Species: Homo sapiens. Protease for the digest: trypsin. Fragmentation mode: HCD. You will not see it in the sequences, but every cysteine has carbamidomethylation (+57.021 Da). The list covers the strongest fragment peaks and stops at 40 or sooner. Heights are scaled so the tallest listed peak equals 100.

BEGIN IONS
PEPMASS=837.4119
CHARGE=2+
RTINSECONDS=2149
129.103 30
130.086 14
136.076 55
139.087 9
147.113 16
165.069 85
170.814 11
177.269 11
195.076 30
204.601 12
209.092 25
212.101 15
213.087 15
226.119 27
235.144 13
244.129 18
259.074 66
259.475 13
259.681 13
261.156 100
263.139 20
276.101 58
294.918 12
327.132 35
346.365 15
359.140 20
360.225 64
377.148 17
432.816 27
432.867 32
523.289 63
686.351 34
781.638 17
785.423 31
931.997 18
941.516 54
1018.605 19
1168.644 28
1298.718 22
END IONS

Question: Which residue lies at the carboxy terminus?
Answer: Lysine, written K.

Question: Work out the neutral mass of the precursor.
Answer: 1672.809 Da, found by subtracting 1.00728 from the m/z and multiplying the difference by 2.

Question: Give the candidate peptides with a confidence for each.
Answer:
- M(ox)QTENLGVVYYVNK (almost certain)

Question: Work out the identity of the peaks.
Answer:
129.10: y1-H2O
130.09: y1-NH3
136.08: immonium Y
147.11: y1
212.10: b2-CH4SO
235.14: int(VY-CO)
244.13: y2-NH3
259.07: b2-NH3
261.16: y2
263.14: int(VY)
276.10: b2
327.13: int(YY)
359.14: b3-H2O
360.23: y3
377.15: b3
523.29: y4
686.35: y5
785.42: y6
941.52: y8
1168.64: y10